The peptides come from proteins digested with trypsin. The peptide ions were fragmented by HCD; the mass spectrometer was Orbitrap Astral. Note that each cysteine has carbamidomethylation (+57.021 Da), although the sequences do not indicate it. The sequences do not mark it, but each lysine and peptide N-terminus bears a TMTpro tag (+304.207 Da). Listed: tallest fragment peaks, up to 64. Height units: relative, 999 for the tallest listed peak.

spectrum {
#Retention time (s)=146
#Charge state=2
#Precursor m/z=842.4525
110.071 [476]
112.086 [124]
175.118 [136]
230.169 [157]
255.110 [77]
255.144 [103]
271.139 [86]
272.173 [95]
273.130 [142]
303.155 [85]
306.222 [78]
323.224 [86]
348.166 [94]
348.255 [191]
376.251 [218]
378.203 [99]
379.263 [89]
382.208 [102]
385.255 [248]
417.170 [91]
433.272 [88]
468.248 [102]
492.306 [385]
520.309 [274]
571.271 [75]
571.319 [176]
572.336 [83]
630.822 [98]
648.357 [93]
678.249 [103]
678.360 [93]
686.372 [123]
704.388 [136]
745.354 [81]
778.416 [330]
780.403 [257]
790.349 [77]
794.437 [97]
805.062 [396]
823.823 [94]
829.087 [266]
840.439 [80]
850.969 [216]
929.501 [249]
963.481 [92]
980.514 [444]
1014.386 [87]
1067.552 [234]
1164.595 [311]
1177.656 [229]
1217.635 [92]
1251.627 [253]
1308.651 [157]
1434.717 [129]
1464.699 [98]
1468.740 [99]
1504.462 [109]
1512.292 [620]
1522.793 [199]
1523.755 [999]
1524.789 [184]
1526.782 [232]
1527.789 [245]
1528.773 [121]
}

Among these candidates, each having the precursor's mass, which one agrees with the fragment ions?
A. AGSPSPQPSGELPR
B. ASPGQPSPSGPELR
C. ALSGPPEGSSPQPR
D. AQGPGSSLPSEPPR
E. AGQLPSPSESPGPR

Best fit: A
In terms of matched b and y ions, the counts are 15 for A, 7 for B, 4 for C, 4 for D and 6 for E.

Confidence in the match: high
Assigned peaks: immonium R-NH3 = 112.086, y(1) = 175.118, y(2)-NH3 = 255.144, y(2) = 272.173, a(1) = 348.255, b(1) = 376.251, y(7)++ = 378.203, y(3) = 385.255, b(2) = 433.272, a(3) = 492.306, b(3) = 520.309, y(5) = 571.319, b(5)-H2O = 686.372, b(5) = 704.388, b(7) = 929.501, y(9)-NH3 = 963.481, y(9) = 980.514, y(10) = 1067.552, y(11) = 1164.595, y(12) = 1251.627, y(13) = 1308.651